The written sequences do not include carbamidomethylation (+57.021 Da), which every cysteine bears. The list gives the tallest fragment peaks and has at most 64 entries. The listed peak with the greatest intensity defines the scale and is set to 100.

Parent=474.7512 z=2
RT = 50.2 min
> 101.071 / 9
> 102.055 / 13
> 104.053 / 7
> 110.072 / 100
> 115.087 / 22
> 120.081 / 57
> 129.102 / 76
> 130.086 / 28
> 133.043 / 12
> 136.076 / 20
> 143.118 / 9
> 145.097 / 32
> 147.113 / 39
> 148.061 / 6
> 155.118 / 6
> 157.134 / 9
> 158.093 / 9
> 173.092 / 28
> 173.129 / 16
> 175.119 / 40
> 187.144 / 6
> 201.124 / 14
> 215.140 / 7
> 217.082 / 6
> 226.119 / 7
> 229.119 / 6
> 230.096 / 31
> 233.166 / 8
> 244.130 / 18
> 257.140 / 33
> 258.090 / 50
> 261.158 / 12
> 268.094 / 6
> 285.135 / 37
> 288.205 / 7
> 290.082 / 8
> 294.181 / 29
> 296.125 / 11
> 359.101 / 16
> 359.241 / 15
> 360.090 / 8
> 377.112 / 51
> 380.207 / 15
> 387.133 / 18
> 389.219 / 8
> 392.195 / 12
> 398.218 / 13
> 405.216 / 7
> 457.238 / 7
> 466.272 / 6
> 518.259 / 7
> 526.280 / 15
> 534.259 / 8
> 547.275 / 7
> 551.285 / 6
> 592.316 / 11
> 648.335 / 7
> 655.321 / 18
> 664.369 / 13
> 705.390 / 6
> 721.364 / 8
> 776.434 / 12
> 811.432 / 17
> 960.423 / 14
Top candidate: HFIQEFK
Probability correct: 99%
Modified residues: none; Elemental formula: C46H65N11O11; Calculated mass: 947.4865 Da; Mass error: +1.4 ppm; Bonds covered: 6 of 6; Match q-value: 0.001; Peptide ends: one end was not made by the enzyme; Order not shown by the fragments: none
Assignments: immonium Q (101.07), immonium E (102.06), immonium H (110.07), immonium F (120.08), y1-H2O (129.10), y1-NH3 (130.09), y1 (147.11), a2 (257.14), b2 (285.14), y2 (294.18), b3-H2O (380.21), internal FIQ (389.22), b3 (398.22), y3-H2O (405.22), internal FIQE (518.26), b4 (526.28), y4-NH3 (534.26), y4 (551.29), b5 (655.32), y5 (664.37), y6 (811.43)

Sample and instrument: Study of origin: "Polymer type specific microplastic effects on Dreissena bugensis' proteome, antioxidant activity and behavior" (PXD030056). The biological material was derived from Dreissena rostriformis bugensis. The protease here was trypsin. Spectrometer: Q Exactive HF-X.